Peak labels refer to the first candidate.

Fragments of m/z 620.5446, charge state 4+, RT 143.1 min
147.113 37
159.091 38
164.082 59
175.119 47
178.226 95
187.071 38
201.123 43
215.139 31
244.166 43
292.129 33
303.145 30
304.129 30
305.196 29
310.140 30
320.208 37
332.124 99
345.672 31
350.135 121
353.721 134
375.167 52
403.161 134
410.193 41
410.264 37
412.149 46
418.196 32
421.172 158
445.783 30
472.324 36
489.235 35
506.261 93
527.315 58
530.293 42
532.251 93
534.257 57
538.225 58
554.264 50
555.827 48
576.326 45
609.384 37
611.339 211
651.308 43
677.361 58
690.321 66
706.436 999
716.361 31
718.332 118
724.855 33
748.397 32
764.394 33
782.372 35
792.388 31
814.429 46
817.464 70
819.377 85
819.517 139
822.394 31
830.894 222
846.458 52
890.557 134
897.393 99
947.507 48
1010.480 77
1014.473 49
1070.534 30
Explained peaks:
147.11  y1
244.17  y2
530.29  y5
677.36  y6
748.40  y7
897.39  y8
1010.48  y9
724.86  y13²⁺
782.37  y14²⁺
830.89  y15²⁺
554.26  y15³⁺
532.25  b4
718.33  b5
819.38  b6
410.19  b6²⁺
303.15  b2-NH3
403.16  int(DWT)
538.23  int(PDSTH)
651.31  int(PDSTHL)
159.09  Imm-W
Possible sequences:
* YRPDWTPDSTHLIC[+45.9877]AFANTPK: very high, 99%
Chemical formula: C111H163N29O32S2
Monoisotopic mass: 2478.1460 Da
Precursor mass error: +1.3 ppm
Share of listed intensity explained: 28%
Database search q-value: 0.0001
Protein's organism: Mus musculus
Neutral mass: 2478.149 Da
Order taken from the database: Y1-D4, S9-L12, A17-T19

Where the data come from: Derived from Mus musculus. Experimental condition: strain: TSGFP trophoblast stem cell line; material: trophoblast stem cells; genotype: Tbl1x-3xFlag overexpression; treatment: PD0325901; dose: 3 µM; extract: anti-FLAG co-immunoprecipitation of nuclear extract, on-bead digest; method: Orbitrap Fusion Lumos. Protease used: trypsin. Fragmentation type: HCD.